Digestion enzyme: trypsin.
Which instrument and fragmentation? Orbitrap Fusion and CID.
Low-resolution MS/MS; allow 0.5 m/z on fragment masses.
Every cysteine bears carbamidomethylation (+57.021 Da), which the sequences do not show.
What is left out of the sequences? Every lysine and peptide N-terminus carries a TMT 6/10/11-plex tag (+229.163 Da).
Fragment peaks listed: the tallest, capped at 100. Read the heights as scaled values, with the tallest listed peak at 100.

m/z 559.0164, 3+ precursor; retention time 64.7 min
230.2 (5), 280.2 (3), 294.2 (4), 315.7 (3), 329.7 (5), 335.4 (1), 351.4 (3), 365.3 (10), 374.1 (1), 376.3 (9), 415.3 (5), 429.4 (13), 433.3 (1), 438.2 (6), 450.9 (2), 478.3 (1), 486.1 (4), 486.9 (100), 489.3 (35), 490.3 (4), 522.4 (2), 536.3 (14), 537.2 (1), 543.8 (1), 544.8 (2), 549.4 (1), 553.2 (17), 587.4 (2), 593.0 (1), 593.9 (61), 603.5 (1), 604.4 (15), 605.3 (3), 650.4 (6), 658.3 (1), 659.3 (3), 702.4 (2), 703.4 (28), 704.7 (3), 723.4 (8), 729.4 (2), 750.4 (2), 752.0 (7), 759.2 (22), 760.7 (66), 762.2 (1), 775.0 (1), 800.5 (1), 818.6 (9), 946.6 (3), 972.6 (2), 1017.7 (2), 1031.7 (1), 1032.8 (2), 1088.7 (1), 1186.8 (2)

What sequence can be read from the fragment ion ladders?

With a charge of 3+, the precursor at m/z 559.0164 amounts to 1674.027 Da as a neutral molecule.

Take water plus a proton (19.018) as the start and read the y series from the C-terminus:
y1 376.3: +357.3 = K(+229.16)
y2 489.3: +113.0 = L/I
y3 604.4: +115.1 = D
y4 703.4: +99.0 = V
y5 818.6: +115.2 = D
y6 946.6: +128.0 = Q
Between the last y ion and the whole peptide (MH+): 728.4 = residues left unassigned

Starting from a proton (1.007), the b series reads from the N-terminus:
b 729.4: +728.4 = residues left unassigned
b 972.6: +243.2 = a gap, perhaps D + Q, or E + N, or G + W, or R + S

The steps fix [gap 728.4]QDVDLK, where a mass stands for residues that they leave open. I and L are not distinguished.

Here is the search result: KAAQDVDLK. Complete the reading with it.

[TMT6plex]-K[TMT6plex]AA accounts for the 728.4 gap (calc. 728.495).
Whole peptide: calculated 1674.028 Da, measured 1674.027.

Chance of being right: 99%
Matched peaks: 294.2 is b1^2; 329.7 is b2^2; 365.3 is b3^2; 376.3 is y1; 429.4 is b4^2; 486.9 is b5^2; 489.3 is y2; 490.3 is y2 iso1; 536.3 is b6^2; 544.8 is y8^2; 553.2 is parent-H2O^3; 593.9 is b7^2; 604.4 is y3; 605.3 is y3 iso1; 650.4 is b8^2; 703.4 is y4; 729.4 is b3; 818.6 is y5; 946.6 is y6; 972.6 is b5